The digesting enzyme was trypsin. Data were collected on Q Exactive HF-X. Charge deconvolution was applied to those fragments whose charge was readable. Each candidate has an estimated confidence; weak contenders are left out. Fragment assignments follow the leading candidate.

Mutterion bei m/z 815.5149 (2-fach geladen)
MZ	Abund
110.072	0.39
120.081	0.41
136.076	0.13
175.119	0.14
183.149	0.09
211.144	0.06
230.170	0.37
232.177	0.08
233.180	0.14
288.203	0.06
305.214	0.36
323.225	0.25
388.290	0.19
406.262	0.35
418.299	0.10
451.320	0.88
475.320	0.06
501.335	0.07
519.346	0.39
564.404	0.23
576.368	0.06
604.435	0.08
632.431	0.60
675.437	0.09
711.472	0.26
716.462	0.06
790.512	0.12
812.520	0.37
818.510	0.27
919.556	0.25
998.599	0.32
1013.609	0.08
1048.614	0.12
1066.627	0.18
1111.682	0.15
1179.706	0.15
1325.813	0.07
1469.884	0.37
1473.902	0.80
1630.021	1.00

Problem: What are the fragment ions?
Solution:
mz,ion
120.081,Imm-F
305.214,tag ion
406.262,b1
451.320,y1
501.335,b2-H2O
519.346,b2
564.404,y2
604.435,a3
632.431,b3
711.472,y3
790.512,a4
812.520,y4
818.510,b4
919.556,b5
998.599,y5
1048.614,b6-H2O
1066.627,b6
1111.682,y6
1179.706,b7
1630.021,precursor

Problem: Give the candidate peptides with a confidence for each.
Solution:
1) [TMTpro]-TLLWTFIK[TMTpro]: 0.99

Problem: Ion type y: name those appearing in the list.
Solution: y1, y2, y3, y4, y5 and y6.

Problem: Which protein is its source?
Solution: Voltage-dependent L-type calcium channel subunit alpha (CACNA1F, A0A9F5IDK9), residues 1427 to 1434; number of other genes with the same peptide: 2.

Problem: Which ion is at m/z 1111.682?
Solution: At m/z 1111.682: y6, corresponding to the last 6 residues (LWTFIK), charge 1+.

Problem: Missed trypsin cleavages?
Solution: Missed sites: 0.